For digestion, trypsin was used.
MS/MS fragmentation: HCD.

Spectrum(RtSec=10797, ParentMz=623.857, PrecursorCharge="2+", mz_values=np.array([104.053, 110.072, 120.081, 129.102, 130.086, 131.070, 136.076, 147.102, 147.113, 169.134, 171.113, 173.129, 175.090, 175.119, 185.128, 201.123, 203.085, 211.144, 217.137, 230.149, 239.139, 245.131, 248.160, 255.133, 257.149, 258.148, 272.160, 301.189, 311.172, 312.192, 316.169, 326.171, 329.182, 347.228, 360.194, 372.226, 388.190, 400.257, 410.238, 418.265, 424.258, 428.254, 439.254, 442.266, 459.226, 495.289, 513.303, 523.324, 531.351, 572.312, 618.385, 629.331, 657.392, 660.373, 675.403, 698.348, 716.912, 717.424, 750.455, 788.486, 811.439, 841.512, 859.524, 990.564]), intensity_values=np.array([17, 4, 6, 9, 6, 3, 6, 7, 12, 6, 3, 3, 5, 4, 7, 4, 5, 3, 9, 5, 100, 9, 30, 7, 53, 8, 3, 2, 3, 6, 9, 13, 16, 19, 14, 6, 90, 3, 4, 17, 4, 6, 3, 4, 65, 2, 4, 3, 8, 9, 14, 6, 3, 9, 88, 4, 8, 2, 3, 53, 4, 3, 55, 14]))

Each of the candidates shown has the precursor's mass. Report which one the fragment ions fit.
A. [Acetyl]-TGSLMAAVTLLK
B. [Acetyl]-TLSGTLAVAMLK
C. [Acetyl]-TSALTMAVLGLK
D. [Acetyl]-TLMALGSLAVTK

Selected: D, [Acetyl]-TLMALGSLAVTK. Counting the matched b and y ions gives 1 for A, 3 for B, 1 for C and 15 for D.

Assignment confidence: 99%
Ion assignments: 147.113 is y(1) +K | 248.160 is y(2) +T | 347.228 is y(3) +V | 418.265 is y(4) +A | 531.351 is y(5) +L | 618.385 is y(6) +S | 675.403 is y(7) +G | 788.486 is y(8) +L | 859.524 is y(9) +A | 990.564 is y(10) +M | 257.149 is b(2) +[Acetyl]-TL | 388.190 is b(3) +M | 459.226 is b(4) +A | 572.312 is b(5) +L | 629.331 is b(6) +G | 129.102 is y(1)-H2O | 130.086 is y(1)-NH3 | 230.149 is y(2)-H2O | 400.257 is y(4)-H2O | 657.392 is y(7)-H2O | 841.512 is y(9)-H2O | 239.139 is b(2)-H2O | 698.348 is b(7)-H2O | 811.439 is b(8)-H2O | 360.194 is a(3) | 171.113 is internal LG | 173.129 is internal SL-CO | 175.090 is internal MA-CO | 185.128 is internal AL | 201.123 is internal SL | 203.085 is internal MA | 217.137 is internal LM-CO | 245.131 is internal LM | 272.160 is internal SLA | 316.169 is internal LMA | 329.182 is internal ALGS | 104.053 is M immonium